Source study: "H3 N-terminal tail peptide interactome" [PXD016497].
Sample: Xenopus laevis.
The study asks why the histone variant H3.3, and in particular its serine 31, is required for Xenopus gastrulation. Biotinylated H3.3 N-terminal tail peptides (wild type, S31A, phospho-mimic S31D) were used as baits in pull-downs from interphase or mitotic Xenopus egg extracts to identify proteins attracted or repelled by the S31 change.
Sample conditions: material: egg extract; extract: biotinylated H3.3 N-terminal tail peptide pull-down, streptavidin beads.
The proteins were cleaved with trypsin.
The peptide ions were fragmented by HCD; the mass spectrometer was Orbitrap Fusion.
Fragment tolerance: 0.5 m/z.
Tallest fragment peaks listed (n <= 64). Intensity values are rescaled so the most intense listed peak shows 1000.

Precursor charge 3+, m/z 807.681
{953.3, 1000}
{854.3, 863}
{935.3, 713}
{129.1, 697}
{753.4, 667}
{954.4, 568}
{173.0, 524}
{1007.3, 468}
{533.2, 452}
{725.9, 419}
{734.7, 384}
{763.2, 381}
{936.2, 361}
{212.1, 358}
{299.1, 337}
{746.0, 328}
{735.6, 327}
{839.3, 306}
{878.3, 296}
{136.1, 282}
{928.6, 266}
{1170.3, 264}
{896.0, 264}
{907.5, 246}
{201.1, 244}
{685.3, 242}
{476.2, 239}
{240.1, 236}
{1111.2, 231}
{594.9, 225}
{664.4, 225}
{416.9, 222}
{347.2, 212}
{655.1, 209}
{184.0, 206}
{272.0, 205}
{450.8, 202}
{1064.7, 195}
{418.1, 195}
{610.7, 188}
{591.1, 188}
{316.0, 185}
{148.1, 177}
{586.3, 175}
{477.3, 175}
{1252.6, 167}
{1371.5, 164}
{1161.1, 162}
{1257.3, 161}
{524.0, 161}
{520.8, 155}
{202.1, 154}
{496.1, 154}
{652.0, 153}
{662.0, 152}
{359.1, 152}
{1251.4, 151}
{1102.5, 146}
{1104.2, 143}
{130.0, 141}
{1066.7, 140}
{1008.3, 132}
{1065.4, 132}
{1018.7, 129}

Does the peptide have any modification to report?
No, none to report.

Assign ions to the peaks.
| m/z | ion |
|---|---|
| 953.3 | b10 |
| 854.3 | b9 |
| 753.4 | b8 |
| 954.4 | b10 isotope |
| 173.0 | a2 |
| 1007.3 | y9 |
| 533.2 | y5 |
| 734.7 | y13^2+ |
| 763.2 | y7 |
| 878.3 | y8 |
| 136.1 | imm Y |
| 1170.3 | y10 |
| 201.1 | b2 |
| 476.2 | y4 |
| 1111.2 | y21^2+ |
| 347.2 | y3 |
| 272.0 | b3 |
| 148.1 | y1 |
| 1371.5 | y12 |
| 1257.3 | y11 |
| 359.1 | b4 |
| 1251.4 | b13 |
| 1008.3 | y9 isotope |

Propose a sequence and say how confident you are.
1) AEASAEHGTVPNSYEDTEGEKAE - high

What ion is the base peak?
Ion: b10. m/z: 953.3. Corresponds to the first 10 residues (AEASAEHGTV), charge 1+.

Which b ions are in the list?
b2, b3, b4, b8, b9, b10 and b13.

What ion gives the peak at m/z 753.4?
Ion: b8. m/z: 753.4. Corresponds to the first 8 residues (AEASAEHG), charge 1+.